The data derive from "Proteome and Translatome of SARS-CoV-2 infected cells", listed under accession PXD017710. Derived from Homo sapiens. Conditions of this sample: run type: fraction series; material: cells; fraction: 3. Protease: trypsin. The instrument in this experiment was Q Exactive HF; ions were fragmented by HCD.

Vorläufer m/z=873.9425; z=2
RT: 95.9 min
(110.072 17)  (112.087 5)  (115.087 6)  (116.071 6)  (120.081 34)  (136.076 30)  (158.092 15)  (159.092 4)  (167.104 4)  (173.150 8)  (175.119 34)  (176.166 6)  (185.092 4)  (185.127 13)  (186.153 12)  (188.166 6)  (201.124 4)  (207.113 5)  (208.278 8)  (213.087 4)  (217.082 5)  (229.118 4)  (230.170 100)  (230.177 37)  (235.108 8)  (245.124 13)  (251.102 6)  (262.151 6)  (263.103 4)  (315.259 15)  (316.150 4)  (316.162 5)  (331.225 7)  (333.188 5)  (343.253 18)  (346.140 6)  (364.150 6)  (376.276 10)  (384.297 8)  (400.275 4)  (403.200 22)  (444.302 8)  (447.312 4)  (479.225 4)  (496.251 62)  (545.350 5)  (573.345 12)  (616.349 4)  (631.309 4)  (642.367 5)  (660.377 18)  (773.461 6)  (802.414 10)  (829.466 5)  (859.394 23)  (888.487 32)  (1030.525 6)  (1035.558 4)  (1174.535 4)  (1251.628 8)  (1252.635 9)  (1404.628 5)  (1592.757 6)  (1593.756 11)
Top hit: (tmt)-LTESLDFTDYASR
Probability correct: 99%
Modifications: a TMT 6/10/11-plex tag on the N-terminus; Chemical formula: C74[13C]4H120N17[15N]O27; Calculated mass: 1745.8675 Da; Bond coverage: 11 of 12; Organism: Homo sapiens; Observed mass: 1745.870 Da; Residues whose order the peaks leave open: T8-D9
Marked peaks:
R-NH3 immonium 112.087
F immonium 120.081
Y immonium 136.076
y1-NH3 158.092
y1 175.119
int. SL 201.124
int. YA-CO 207.113
int. ES 217.082
int. LD 229.118
tag ion 230.170
int. YA 235.108
y2-NH3 245.124
y2 262.151
int. DF 263.103
a1 315.259
int. SLD 316.150
y3-NH3 316.162
y3 333.188
b1 343.253
int. DFT-H2O 346.140
int. DFT 364.150
b2 444.302
y4-NH3 479.225
y4 496.251
a3 545.350
b3 573.345
b4-H2O 642.367
b4 660.377
b5 773.461
y7 859.394
b6 888.487
b7 1035.558
y10 1174.535
b9 1251.628
b9 M+1 1252.635
y12 1404.628